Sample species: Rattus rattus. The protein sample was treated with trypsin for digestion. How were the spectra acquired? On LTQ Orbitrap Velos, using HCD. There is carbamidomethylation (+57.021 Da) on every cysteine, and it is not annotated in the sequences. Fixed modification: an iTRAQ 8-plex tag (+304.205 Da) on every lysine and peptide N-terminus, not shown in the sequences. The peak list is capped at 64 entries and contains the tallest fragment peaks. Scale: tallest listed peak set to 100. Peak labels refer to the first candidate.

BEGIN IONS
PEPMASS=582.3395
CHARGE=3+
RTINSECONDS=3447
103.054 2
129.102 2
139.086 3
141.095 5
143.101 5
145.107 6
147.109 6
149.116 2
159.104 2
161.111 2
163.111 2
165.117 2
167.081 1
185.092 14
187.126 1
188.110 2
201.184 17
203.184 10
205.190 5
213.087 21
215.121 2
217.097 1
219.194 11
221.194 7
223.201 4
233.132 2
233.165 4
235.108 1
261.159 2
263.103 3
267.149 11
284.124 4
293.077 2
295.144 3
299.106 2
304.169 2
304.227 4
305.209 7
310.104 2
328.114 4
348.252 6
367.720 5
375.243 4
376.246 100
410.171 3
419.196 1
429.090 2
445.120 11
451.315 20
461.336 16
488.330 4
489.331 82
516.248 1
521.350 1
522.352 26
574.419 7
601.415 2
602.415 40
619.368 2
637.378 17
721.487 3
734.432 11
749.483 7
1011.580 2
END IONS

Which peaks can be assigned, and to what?
y1: 451.315
y2: 522.352
y3: 637.378
y4: 734.432
y4^2: 367.720
b1: 376.246
b2: 489.331
b3: 602.415
b4: 749.483
b6: 1011.580
y3-H2O: 619.368
a1: 348.252
a2: 461.336
a3: 574.419
a4: 721.487
int(DP-CO): 185.092
int(DP): 213.087
int(IF-CO): 233.165
int(FD-CO): 235.108
int(IF): 261.159
int(FD): 263.103
int(FF-CO): 267.149
int(PDA): 284.124
int(FF): 295.144
int(DPD): 328.114
int(FFD): 410.171
tag ion: 305.209

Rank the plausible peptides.
- AIIFFDPDAK [99%]

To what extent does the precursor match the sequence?
Error -3.1 ppm vs. calculated m/z 582.3413.

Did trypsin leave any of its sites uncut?
Missed cleavages: none.